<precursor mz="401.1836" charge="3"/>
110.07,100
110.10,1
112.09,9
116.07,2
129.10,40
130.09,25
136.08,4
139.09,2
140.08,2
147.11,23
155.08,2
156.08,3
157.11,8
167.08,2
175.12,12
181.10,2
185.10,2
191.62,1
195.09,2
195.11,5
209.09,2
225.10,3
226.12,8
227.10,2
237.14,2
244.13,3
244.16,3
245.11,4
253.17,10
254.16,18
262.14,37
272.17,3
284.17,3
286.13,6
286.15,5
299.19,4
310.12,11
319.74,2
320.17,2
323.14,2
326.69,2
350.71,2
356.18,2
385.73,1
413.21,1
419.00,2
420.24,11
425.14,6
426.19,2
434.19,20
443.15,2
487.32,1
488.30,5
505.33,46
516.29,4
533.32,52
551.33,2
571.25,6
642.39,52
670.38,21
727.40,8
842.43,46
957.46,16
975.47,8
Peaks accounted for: 110.07 (immonium H); 112.09 (immonium R-NH3); 129.10 (y1-H2O); 130.09 (y1-NH3); 147.11 (y1); 195.09 (int(HG)); 195.11 (int(PP)); 237.14 (b2-NH3); 244.13 (y2-H2O); 245.11 (y2-NH3); 254.16 (b2); 262.14 (y2); 286.13 (y5++); 310.12 (int(HGD)); 420.24 (b4-H3PO4); 425.14 (int(HGDD)); 434.19 (y4); 533.32 (b5-H3PO4); 571.25 (y5); 670.38 (b6-H3PO4); 727.40 (b7-H3PO4); 842.43 (b8-H3PO4); 957.46 (b9-H3PO4)
Candidate: RPPS(ph)LHGDDK 99%
Formula: C47H77N16O19P | Calculated mass: 1200.5289 Da | Mass error: +0.1 ppm | Matched intensity: 68% | Neutral mass: 1200.529 Da | Order taken from the database: R1-P2, P3-L5, G7-D8

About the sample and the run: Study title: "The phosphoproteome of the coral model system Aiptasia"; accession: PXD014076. Taxonomy: Exaiptasia diaphana. The sample: material: whole anemones; extract: TiO2 phosphopeptide enrichment after high pH fractionation. Digestion: trypsin. Processing: isotope clusters collapsed and converted to charge 1; other peaks left as measured.